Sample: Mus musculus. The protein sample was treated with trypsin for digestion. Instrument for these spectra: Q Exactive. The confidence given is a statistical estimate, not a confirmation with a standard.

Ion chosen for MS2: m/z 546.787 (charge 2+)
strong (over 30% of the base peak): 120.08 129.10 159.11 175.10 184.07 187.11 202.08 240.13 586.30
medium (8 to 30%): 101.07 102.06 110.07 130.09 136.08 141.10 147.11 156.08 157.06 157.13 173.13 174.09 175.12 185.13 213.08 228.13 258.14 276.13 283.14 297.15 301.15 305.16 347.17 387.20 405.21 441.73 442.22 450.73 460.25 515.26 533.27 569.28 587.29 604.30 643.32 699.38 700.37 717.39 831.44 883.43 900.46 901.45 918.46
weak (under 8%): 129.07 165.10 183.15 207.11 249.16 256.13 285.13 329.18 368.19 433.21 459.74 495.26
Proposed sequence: EKFQALNSVG
Confidence: near certain, 99%
Monoisotopic mass: 1091.5611 Da | Explained intensity: 45% | Cleavages seen: 7 of 9 | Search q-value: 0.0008 | Measured neutral mass: 1091.559 Da | Order not shown by the fragments: E1-K2, V9-G10
Peak labels:
120.08 F immonium
240.13 b2-H2O
175.10 y2
586.30 b5-H2O
347.17 FQA internal
900.46 b8-H2O
450.73 b8-H2O++
918.46 b8
901.45 b8-NH3
831.44 b7
699.38 b6-H2O
717.39 b6
515.26 b4-H2O
258.14 b2
587.29 b5-NH3
604.30 b5
405.21 b3
283.14 NSV-H2O internal
101.07 Q immonium
387.20 b3-H2O
700.37 b6-NH3
102.06 a1
301.15 NSV internal
533.27 b4
459.74 b8++